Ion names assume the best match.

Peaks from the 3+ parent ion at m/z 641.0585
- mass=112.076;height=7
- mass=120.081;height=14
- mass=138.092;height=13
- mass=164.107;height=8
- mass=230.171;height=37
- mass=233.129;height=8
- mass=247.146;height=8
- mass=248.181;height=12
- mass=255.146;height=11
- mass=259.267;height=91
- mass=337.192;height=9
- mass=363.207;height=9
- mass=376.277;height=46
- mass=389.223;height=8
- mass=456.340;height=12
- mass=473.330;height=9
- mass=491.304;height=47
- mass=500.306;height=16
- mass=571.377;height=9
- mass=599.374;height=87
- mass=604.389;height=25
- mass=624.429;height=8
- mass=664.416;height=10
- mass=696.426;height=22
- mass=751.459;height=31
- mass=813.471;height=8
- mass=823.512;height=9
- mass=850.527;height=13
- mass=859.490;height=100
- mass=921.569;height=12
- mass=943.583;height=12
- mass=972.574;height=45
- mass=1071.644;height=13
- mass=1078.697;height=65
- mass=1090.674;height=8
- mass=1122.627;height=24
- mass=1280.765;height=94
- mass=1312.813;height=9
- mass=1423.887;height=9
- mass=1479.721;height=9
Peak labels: y1 +K(tmt) = 376.277; y2 +N(deam) = 491.304; y3 +L = 604.389; y4 +F = 751.459; y5 +V = 850.527; b3 +(tmt)-NVG = 500.306; b4 +V = 599.374; b5 +P = 696.426; b6 +Y = 859.490; b7 +I = 972.574; b8 +V = 1071.644; a4 = 571.377; internal VF = 247.146; immonium F = 120.081; whole tag = 230.171
Peptide candidates:
  (tmt)-NVGVPYIVVFLN(deam)K(tmt): confident
Modifications: a TMT 6/10/11-plex tag on the N-terminus, deamidation on N12 and a TMT 6/10/11-plex tag on K13 | Precursor error: +2.4 ppm | Bond coverage: 10 of 12 | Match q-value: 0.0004 | From protein: Elongation factor Tu (tuf, P33166) | Location: 126-138 | Species: Bacillus subtilis

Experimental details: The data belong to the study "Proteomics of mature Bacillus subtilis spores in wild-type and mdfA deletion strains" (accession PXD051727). The sample derives from Bacillus subtilis PY79. Digested with trypsin. Source instrument: Orbitrap Fusion.